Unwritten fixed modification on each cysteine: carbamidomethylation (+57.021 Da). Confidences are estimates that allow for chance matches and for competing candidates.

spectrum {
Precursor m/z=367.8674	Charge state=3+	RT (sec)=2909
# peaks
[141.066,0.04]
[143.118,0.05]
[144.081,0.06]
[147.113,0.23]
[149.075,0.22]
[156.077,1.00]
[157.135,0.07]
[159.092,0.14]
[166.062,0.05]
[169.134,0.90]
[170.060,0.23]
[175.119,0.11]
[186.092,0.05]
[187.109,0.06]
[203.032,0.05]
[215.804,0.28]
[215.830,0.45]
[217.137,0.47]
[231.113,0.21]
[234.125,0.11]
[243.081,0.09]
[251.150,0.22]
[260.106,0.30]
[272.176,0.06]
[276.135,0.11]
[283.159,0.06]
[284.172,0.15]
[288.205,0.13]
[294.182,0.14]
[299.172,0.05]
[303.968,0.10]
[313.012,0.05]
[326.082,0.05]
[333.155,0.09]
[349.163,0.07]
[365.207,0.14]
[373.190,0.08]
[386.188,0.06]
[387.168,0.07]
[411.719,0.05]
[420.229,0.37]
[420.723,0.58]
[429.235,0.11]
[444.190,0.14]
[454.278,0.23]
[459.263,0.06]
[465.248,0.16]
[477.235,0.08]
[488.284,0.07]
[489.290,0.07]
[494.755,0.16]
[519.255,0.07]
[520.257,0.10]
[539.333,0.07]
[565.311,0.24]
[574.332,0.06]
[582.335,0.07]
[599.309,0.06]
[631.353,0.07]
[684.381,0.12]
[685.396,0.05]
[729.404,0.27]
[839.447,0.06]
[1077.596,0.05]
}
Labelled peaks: 156.077 (y1), 284.172 (y2), 454.278 (y4), 582.335 (y5), 729.404 (y6), 365.207 (y6++), 429.235 (y7++), 494.755 (y8++), 373.190 (b3), 520.257 (b4), 565.311 (y5-NH3), 283.159 (y5-NH3++), 420.723 (y7-NH3++), 465.248 (b8-NH3++), 217.137 (a2), 299.172 (int. QGL), 333.155 (int. FQG)
Likeliest peptide: LMQFQGLKH
Confidence in the match: almost certain, 99%
Close rivals: -
Modified residues: none
Elemental formula: C50H80N14O12S
Error: +0.3 ppm
Matched intensity: 39%
Cleavages seen: 7 of 8
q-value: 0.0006
Source protein: Legumain (LGMN, Q95M12)
Position in protein: 280-288
Precursor neutral mass: 1100.580 Da
Termini: one end was not made by the enzyme

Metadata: Taxonomy: Bos taurus. Sample details: material: testes parenchyma. Enzyme: trypsin. Tandem mass spectra were obtained on Q Exactive by means of HCD fragmentation.